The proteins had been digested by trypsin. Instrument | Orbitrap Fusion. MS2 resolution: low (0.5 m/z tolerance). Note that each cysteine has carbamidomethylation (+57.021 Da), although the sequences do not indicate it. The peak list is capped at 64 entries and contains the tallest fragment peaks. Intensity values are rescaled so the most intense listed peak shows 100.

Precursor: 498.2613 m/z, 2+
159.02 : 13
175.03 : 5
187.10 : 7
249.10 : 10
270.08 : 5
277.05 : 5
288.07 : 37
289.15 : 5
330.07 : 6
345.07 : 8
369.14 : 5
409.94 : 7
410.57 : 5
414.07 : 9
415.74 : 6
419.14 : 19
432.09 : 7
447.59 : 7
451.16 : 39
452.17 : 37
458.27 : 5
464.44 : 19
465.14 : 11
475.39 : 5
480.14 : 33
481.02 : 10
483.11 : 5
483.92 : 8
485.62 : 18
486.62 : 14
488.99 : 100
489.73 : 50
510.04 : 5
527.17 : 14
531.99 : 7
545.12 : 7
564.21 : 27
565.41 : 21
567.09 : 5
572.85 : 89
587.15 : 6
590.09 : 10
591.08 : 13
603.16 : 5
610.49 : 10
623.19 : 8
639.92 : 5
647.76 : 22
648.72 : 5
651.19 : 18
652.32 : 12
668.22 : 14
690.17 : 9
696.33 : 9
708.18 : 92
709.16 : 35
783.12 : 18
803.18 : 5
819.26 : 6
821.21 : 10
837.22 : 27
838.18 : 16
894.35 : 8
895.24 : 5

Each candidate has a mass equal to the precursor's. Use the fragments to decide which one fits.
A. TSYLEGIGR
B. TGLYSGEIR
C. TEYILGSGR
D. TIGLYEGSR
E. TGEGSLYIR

Pick E, TGEGSLYIR. Matched fragment ions of the b and y series: 7 for A, 9 for B, 5 for C, 4 for D and 15 for E.

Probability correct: 99%
Labelled peaks:
* 159.02 = b2+
* 175.03 = y1+
* 288.07 = y2+ or b3+
* 345.07 = b4+
* 414.07 = b5-H2O+
* 419.14 = y7++
* 432.09 = b5+
* 447.59 = y8++
* 451.16 = y3+
* 488.99 = precursor-H2O++
* 527.17 = b6-H2O+
* 545.12 = b6+
* 564.21 = y4+
* 651.19 = y5+
* 690.17 = b7-H2O+ or y6-H2O+
* 708.18 = y6+ or b7+
* 803.18 = b8-H2O+
* 819.26 = y7-H2O+
* 821.21 = b8+
* 837.22 = y7+
* 838.18 = y7+ isotope
* 894.35 = y8+
* 895.24 = y8+ isotope